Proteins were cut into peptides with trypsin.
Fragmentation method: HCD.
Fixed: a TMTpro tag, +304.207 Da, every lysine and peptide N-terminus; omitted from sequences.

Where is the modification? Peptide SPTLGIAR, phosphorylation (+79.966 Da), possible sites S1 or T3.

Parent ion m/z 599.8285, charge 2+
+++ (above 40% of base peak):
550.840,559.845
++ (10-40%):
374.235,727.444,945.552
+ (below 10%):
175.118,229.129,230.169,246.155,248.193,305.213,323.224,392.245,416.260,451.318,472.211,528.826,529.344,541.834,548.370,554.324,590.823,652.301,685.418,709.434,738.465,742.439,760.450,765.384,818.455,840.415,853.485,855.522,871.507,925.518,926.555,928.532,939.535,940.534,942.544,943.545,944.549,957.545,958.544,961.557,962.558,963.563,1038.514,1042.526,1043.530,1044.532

b1 at 472.211 and y7 at 727.444 will fit S1 but will not fit T3. S1 carries the modification: S(ph)PTLGIAR.

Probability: 99%
Interpreted peaks: 550.840 [prec-H3PO4^2] | 727.444 [y7] | 590.823 [prec-H2O^2] | 175.118 [y1] | 416.260 [y4] | 742.439 [b5-H3PO4] | 305.213 [cleaved tag] | 529.344 [y5] | 229.129 [y2-NH3] | 840.415 [b5] | 709.434 [y7-H2O] | 855.522 [b6-H3PO4] | 652.301 [b3-H2O] | 926.555 [b7-H3PO4] | 472.211 [b1] | 246.155 [y2] | 685.418 [b4-H3PO4] | 765.384 [b4-H2O]